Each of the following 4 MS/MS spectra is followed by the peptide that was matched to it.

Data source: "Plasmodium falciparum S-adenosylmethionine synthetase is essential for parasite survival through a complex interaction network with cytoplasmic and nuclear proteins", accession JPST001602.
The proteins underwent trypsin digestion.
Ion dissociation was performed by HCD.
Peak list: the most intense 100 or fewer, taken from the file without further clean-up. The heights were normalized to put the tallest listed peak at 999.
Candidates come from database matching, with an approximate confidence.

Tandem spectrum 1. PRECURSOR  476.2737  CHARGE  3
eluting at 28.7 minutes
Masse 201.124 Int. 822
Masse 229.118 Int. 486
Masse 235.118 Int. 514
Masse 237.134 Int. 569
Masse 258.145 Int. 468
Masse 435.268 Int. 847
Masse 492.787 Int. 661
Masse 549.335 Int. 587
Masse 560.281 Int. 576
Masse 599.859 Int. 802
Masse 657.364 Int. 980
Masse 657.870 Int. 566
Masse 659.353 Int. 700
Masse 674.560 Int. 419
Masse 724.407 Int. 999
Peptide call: IDTLDSALLRPGR [fairly confident, 90%]
Theoretical neutral mass: 1425.7940 Da; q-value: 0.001
Explained peaks:
657.364: y12++
435.268: y8++
201.124: a2
599.859: y11++
492.787: y9++
549.335: y10++
657.870: y12++ isotope
229.118: b2

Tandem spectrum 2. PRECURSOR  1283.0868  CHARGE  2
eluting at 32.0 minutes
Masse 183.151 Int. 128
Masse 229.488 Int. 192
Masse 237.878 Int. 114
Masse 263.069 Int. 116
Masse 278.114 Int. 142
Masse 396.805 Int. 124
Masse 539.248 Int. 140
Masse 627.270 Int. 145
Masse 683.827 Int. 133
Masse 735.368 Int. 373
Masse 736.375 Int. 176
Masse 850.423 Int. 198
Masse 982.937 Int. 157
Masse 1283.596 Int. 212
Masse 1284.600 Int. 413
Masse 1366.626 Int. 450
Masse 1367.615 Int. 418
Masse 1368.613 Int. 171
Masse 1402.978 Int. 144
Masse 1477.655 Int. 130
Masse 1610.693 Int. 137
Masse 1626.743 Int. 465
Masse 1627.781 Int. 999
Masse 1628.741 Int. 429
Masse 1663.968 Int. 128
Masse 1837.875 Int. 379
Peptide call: YNSNYSPIPYPEQYNPVDYNK [fairly confident, 90%]
Theoretical neutral mass: 2564.1496 Da; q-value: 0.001
Explained peaks:
1626.743: y13
1366.626: y11
735.368: y6
736.375: y6 isotope
278.114: b2
539.248: y4
683.827: y11++

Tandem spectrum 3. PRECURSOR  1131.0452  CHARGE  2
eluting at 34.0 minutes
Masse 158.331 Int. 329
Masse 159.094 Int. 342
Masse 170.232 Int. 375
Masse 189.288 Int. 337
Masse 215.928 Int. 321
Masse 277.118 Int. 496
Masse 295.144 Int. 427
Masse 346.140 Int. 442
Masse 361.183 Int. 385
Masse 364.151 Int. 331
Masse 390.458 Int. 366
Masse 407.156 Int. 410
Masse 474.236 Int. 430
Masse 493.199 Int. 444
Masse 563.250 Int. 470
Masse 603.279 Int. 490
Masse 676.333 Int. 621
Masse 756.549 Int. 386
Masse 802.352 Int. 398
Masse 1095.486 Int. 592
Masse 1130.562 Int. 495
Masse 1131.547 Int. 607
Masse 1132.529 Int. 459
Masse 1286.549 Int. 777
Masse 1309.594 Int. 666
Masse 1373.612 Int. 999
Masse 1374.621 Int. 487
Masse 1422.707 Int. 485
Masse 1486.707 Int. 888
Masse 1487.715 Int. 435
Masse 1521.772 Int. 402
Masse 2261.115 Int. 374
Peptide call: DLYGNIVLSGGTTM[+15.9949]YEGIGER [fairly confident, 90%]
Theoretical neutral mass: 2260.0682 Da; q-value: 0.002
Explained peaks:
1373.612: y13
1486.707: y14
1286.549: y12
676.333: b6
1374.621: y13 isotope
563.250: b5
1487.715: y14 isotope
1521.772: y15-CH4SO
361.183: y3

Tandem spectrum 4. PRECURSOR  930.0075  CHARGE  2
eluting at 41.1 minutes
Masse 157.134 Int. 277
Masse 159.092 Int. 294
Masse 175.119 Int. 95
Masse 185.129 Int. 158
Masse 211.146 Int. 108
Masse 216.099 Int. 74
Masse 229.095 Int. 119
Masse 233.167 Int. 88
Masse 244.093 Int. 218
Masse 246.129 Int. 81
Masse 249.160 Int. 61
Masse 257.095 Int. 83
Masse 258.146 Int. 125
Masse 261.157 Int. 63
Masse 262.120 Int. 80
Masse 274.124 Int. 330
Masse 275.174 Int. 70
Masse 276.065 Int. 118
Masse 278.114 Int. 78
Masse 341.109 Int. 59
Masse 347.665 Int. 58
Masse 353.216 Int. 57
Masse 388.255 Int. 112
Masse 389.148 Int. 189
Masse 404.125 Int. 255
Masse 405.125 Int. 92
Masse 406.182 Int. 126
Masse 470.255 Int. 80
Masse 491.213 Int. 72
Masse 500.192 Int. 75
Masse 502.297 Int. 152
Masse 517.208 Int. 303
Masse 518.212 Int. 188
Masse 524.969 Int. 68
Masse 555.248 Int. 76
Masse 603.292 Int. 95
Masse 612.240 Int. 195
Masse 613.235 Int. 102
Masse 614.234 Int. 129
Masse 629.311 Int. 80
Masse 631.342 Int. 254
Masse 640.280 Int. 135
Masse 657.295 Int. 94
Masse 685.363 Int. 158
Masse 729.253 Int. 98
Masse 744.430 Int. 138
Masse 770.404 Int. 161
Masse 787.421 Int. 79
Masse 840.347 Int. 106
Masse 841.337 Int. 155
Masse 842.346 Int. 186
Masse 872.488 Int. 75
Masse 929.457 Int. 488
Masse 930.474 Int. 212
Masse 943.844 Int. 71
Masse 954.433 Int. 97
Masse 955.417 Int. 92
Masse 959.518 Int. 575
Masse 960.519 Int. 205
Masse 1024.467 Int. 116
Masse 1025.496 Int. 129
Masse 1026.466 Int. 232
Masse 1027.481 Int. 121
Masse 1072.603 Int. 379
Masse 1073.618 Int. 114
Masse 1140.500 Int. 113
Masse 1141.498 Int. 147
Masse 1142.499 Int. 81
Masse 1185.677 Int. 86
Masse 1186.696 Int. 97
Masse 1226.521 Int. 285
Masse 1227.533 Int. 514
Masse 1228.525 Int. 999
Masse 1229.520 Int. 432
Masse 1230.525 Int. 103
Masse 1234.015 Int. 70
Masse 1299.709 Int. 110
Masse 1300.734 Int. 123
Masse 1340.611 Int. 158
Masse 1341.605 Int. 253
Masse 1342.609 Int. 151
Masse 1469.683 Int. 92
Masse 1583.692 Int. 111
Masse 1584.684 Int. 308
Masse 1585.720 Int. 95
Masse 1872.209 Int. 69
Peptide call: ALFNNNLISQIENLQK [confident, 99%]
Theoretical neutral mass: 1857.9949 Da; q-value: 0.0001
Explained peaks:
959.518: y8
1072.603: y9
157.134: a2
631.342: y5
960.519: y8 isotope
185.129: b2
502.297: y4
744.430: y6
258.146: y2-NH3
388.255: y3
1299.709: y11
657.295: b6-NH3
1185.677: y10
787.421: b7
872.488: y7
275.174: y2